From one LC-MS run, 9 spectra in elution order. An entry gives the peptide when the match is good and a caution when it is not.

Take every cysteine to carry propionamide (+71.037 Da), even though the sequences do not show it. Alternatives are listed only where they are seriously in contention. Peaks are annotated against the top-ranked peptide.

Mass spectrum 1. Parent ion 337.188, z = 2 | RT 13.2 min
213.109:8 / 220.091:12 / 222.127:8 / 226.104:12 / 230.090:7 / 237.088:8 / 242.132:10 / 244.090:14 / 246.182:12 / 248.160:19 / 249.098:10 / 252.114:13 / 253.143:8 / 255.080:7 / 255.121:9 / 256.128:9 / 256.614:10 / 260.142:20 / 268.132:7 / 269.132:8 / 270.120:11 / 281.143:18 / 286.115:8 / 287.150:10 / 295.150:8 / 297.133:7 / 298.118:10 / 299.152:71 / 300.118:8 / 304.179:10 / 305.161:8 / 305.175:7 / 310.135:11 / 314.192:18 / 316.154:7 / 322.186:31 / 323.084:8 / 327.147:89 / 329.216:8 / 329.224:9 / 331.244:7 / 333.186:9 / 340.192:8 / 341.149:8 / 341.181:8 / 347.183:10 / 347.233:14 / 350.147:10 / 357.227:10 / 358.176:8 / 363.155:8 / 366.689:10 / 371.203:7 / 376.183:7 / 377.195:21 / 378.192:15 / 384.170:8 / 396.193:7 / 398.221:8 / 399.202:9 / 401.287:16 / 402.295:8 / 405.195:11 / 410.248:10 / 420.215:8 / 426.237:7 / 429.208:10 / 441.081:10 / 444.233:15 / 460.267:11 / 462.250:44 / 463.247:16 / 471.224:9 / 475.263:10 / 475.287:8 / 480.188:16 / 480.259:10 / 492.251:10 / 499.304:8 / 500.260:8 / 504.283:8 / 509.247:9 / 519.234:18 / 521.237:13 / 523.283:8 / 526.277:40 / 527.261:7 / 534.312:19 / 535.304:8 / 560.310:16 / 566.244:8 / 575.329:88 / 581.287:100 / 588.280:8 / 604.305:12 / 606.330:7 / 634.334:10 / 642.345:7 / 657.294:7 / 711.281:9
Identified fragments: no assignments
Suggested sequence: no reliable match

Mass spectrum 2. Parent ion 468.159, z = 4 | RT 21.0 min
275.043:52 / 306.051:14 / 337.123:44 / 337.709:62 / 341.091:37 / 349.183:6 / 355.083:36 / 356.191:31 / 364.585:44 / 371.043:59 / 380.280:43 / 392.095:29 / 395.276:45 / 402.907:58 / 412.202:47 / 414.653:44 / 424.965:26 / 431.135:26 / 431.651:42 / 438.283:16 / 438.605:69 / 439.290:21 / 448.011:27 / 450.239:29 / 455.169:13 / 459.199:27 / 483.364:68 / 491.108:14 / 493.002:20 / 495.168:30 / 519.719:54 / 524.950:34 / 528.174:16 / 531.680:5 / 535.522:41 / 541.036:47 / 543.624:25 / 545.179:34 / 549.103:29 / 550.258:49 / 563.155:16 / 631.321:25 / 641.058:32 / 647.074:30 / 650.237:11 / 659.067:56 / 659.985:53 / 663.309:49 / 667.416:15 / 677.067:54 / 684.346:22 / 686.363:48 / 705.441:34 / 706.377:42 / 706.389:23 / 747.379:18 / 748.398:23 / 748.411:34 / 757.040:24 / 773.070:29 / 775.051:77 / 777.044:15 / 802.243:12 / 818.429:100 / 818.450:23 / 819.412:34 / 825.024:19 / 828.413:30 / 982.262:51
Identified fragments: no assignments
Suggested sequence: no reliable match

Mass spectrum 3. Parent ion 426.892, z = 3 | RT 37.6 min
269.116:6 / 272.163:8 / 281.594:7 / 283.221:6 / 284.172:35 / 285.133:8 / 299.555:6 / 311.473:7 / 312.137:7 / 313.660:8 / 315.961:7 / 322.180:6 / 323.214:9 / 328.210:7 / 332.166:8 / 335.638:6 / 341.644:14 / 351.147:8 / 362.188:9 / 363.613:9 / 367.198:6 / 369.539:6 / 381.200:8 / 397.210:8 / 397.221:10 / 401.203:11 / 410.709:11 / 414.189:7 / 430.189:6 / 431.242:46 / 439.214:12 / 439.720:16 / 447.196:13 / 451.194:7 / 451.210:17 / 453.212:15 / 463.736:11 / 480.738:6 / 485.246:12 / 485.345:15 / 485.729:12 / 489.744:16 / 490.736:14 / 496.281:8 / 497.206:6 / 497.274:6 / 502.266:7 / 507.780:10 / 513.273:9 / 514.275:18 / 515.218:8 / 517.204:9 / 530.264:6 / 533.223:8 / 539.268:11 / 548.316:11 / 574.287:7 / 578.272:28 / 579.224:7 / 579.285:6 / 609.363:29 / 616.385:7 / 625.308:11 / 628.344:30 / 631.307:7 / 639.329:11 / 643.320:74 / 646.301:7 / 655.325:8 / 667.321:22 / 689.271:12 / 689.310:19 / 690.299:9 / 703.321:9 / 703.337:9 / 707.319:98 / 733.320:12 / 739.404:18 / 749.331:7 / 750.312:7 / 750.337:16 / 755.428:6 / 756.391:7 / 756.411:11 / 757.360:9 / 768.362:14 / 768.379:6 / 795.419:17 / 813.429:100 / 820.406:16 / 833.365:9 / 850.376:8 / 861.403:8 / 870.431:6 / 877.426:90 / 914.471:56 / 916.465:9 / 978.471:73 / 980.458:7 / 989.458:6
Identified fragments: no assignments
Suggested sequence: unidentified
Part of the spectrum fits: TVVTGIEM[Oxidation]FHK, charge 3, m/z 426.56; its peaks: 284.17 = y2, 431.24 = y3, 578.27 = y4, 707.32 = y5, 820.41 = y6, 877.43 = y7, 978.47 = y8

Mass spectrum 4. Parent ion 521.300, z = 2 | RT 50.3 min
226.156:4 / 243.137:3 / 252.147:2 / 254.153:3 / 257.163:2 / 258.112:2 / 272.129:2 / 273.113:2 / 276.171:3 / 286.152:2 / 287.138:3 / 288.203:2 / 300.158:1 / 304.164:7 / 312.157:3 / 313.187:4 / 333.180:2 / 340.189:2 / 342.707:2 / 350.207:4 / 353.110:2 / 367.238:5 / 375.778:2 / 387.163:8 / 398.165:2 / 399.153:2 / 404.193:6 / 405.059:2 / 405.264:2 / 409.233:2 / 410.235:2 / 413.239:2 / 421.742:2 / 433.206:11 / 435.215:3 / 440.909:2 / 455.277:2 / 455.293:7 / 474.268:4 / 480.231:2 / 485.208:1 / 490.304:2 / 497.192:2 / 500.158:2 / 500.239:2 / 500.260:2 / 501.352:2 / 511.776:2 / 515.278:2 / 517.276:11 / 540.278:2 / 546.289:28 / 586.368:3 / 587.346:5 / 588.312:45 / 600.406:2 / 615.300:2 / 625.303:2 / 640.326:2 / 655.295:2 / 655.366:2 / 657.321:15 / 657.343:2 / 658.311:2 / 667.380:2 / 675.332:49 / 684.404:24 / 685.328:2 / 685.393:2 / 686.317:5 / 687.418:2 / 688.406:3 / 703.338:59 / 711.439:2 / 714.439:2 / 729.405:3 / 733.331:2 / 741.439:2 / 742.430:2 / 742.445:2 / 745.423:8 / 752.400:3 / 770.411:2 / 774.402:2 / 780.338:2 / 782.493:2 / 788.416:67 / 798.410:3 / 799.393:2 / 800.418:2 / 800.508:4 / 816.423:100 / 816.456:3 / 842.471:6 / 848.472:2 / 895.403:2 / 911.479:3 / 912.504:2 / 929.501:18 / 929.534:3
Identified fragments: no assignments
Suggested sequence: no confident match

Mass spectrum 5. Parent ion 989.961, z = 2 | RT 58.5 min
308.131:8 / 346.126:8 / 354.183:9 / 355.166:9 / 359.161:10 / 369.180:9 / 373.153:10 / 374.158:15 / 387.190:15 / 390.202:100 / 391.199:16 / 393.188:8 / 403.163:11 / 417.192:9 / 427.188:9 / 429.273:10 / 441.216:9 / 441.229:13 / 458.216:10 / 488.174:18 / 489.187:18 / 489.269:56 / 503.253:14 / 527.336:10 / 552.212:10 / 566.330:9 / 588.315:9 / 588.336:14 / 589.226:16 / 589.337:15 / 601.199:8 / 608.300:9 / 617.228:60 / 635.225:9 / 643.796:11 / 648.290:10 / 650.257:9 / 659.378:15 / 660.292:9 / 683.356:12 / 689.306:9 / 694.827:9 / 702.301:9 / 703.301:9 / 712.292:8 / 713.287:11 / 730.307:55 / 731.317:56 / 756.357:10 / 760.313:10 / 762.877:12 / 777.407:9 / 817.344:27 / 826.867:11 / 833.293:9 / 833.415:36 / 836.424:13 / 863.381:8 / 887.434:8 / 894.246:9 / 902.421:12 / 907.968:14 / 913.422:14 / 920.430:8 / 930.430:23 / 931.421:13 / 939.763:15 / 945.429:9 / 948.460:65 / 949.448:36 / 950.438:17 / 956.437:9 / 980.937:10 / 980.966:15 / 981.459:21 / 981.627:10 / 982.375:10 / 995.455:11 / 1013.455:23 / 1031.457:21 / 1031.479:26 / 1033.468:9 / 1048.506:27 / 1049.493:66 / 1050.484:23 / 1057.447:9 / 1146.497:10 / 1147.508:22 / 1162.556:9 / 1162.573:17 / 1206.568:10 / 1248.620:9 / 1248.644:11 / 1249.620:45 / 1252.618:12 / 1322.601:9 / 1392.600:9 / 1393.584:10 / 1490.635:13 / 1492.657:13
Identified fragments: no assignments
Suggested sequence: no peptide assigned

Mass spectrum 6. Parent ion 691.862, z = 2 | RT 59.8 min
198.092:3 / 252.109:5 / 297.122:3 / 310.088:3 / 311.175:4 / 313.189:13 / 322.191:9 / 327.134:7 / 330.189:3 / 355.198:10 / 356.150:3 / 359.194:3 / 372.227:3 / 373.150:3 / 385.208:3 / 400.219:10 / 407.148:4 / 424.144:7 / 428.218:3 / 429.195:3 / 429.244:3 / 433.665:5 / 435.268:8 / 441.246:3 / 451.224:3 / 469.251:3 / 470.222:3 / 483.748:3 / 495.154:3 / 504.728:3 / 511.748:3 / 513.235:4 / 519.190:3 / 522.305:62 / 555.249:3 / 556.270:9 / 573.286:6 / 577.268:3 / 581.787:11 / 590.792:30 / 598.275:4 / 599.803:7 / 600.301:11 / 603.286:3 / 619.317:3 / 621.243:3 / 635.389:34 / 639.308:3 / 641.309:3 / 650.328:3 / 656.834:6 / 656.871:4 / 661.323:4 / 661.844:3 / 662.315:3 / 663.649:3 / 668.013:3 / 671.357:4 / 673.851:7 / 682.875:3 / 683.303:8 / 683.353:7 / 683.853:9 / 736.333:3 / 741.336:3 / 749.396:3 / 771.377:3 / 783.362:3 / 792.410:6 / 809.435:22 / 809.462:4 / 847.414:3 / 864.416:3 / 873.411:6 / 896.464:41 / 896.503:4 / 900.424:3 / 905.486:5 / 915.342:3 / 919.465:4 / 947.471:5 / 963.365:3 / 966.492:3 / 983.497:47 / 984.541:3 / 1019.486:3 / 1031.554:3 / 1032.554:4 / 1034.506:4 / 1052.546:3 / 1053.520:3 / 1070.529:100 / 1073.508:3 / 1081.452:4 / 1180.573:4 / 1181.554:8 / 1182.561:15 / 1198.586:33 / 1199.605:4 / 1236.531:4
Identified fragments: no assignments
Suggested sequence: unassigned

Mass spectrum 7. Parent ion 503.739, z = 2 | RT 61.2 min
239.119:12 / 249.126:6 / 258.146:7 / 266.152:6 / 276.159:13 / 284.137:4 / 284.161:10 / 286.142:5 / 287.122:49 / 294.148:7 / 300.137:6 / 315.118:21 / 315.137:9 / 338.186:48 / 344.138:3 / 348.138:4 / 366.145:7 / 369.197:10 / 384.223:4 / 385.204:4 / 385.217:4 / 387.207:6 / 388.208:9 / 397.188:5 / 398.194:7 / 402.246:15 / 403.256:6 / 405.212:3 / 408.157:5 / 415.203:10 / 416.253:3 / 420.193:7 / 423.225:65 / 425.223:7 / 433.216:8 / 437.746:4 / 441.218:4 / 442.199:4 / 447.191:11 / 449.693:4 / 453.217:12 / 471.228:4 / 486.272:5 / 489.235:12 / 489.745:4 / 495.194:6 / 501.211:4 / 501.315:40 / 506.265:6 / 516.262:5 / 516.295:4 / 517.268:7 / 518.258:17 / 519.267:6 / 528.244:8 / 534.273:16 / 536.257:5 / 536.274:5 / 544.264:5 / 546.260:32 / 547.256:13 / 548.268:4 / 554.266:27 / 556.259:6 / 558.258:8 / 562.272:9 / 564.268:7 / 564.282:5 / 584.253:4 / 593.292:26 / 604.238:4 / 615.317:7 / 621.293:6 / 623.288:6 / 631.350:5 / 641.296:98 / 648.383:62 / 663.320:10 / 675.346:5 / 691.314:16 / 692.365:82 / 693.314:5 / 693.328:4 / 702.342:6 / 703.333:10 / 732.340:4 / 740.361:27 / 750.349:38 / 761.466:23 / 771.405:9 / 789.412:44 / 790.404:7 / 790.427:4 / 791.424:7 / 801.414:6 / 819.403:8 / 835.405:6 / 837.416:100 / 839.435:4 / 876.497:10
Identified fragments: no assignments
Suggested sequence: not identified

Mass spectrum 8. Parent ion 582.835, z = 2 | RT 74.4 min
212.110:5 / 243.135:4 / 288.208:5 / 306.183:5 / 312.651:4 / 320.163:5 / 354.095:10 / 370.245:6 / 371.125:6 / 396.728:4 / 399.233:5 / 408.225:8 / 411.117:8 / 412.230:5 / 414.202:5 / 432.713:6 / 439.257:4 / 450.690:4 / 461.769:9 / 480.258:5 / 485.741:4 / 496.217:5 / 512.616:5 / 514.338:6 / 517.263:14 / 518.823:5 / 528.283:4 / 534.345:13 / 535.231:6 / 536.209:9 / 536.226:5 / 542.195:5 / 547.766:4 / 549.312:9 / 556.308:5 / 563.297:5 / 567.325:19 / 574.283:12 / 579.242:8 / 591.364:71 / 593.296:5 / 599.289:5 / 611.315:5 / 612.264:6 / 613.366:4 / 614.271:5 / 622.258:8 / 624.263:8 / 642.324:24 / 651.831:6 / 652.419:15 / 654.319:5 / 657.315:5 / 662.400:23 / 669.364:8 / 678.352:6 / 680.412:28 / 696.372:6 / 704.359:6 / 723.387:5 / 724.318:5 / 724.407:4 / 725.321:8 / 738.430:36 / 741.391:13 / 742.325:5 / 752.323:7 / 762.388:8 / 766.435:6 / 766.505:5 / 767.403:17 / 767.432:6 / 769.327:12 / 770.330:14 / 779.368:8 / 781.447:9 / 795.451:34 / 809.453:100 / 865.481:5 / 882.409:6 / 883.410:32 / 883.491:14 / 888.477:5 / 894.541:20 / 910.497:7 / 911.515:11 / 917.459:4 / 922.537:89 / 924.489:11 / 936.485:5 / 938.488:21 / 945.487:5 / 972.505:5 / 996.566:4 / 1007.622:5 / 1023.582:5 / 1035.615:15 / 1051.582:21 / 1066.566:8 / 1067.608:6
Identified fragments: no assignments
Suggested sequence: unidentified

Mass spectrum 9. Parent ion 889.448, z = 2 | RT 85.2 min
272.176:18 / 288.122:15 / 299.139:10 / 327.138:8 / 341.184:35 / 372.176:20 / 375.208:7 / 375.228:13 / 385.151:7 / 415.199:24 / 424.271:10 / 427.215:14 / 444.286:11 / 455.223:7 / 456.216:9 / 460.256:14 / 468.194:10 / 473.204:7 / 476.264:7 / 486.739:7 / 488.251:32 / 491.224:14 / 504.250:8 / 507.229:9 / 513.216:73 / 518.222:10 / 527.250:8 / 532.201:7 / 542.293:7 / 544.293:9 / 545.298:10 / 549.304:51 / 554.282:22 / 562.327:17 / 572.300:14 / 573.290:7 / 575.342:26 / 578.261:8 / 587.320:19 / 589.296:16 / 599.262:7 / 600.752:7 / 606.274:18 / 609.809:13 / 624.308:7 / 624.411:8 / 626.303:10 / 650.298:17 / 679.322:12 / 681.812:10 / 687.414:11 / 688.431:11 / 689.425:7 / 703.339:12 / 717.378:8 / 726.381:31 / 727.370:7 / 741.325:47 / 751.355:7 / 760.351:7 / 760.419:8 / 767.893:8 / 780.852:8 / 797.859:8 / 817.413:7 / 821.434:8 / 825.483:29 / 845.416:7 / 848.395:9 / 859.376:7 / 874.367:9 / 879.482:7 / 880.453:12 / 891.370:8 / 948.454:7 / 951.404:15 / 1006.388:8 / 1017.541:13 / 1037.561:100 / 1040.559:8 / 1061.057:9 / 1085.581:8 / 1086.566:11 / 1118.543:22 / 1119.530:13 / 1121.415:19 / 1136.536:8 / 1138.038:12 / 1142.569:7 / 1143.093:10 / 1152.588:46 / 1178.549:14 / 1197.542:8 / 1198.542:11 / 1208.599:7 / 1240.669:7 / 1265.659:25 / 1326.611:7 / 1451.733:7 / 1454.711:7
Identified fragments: no assignments
Suggested sequence: not identified

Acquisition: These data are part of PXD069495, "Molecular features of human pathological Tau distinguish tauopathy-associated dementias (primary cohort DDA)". Sampled organism(s): Homo sapiens. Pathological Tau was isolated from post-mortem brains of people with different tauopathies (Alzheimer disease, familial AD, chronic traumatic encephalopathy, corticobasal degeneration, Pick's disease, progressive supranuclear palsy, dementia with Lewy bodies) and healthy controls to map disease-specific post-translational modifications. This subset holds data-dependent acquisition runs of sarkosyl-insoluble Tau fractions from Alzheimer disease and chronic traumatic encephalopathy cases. Conditions of this sample: material: cerebral cortex; clinical group: chronic traumatic encephalopathy; extract: sarkosyl-insoluble fraction. Digestion enzyme: trypsin. Instrument: timsTOF Pro.